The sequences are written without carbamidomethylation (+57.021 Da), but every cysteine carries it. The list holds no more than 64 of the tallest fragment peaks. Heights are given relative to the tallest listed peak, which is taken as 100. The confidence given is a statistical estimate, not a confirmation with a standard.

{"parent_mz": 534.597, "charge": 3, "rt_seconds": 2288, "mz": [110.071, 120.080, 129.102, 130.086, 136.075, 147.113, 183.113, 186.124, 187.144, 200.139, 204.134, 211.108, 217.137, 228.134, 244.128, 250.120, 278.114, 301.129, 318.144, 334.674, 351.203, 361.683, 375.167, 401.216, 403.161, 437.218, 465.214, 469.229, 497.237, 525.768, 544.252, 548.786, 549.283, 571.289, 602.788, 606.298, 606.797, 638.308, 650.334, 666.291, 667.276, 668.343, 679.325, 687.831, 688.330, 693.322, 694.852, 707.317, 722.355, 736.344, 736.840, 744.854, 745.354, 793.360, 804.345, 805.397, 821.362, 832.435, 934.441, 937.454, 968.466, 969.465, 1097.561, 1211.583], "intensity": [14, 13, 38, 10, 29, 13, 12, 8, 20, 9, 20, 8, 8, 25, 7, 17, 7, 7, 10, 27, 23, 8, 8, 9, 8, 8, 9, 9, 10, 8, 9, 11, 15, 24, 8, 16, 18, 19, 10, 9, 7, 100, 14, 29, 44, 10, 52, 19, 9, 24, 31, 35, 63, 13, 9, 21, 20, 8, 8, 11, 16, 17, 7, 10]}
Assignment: INYDKYHPGYFGK (prob. 99%)
Modifications: none | Chemical formula: C77H104N18O20 | Cleavages seen: 11 of 12 | Protein match: Ribosomal protein RPL27A (RPL27A, A0A125YTM2) | Position in protein: 43-55 | Order taken from the database: G9-Y10
Fragment assignments: 110.071 imm H; 120.080 imm F; 129.102 y1-H2O; 130.086 y1-NH3; 136.075 imm Y; 147.113 y1; 186.124 y2-H2O; 200.139 a2; 204.134 y2; 211.108 b2-NH3; 228.134 b2; 244.128 int(DK); 250.120 int(NY-CO); 278.114 int(NY); 301.129 int(YH); 318.144 int(PGY); 334.674 y6²⁺; 351.203 y3; 465.214 int(PGYF); 497.237 y4-NH3; 544.252 int(DKYH); 548.786 y9²⁺; 571.289 y5; 606.298 y10²⁺; 606.797 y10²⁺ isotope; 668.343 y6; 679.325 y11-NH3²⁺; 687.831 y11²⁺; 688.330 y11²⁺ isotope; 736.344 y12-NH3²⁺; 736.840 y12-NH3²⁺ isotope; 744.854 y12²⁺; 745.354 y12²⁺ isotope; 805.397 y7; 934.441 b7; 968.466 y8; 969.465 y8 isotope; 1211.583 y10

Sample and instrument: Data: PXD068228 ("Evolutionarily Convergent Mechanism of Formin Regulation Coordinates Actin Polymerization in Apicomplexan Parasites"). This one is from Toxoplasma gondii ME49. The sample: strain: ME49; extract: in-gel tryptic digest. Digested with trypsin. Data acquired on Orbitrap Eclipse.